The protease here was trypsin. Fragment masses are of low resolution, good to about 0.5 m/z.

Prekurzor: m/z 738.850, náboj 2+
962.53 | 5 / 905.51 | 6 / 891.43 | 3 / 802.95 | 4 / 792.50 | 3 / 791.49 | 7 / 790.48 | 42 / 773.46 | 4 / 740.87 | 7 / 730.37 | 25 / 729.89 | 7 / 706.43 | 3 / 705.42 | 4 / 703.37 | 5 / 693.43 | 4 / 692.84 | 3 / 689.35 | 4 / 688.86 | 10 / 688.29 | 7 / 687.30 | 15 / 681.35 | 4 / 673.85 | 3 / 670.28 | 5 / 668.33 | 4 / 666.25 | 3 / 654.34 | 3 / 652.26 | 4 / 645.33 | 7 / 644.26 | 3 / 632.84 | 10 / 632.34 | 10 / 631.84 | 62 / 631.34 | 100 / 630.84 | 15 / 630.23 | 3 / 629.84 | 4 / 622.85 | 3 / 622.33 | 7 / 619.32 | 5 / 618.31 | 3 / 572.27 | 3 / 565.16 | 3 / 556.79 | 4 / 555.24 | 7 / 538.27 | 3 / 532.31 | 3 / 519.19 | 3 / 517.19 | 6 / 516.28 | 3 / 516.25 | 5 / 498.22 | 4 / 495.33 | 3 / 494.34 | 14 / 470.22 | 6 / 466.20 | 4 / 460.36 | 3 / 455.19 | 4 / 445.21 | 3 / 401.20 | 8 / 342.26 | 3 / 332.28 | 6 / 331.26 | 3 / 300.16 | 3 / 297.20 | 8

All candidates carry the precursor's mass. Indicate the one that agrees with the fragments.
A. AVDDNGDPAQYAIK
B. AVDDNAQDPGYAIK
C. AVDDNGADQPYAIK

Option A, AVDDNGDPAQYAIK.

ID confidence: 99%
Ions assigned: 790.48 (y7) | 687.30 (b7) | 494.34 (y4) | 401.20 (b4) | 688.29 (b7 iso1) | 622.33 (y5) | 555.24 (b6-NH3) | 791.49 (y7 iso1) | 905.51 (y8) | 670.28 (b7-NH3) | 962.53 (y9) | 498.22 (b5-NH3) | 693.43 (y6) | 773.46 (y7-NH3) | 572.27 (b6) | 495.33 (y4 iso1) | 331.26 (y3)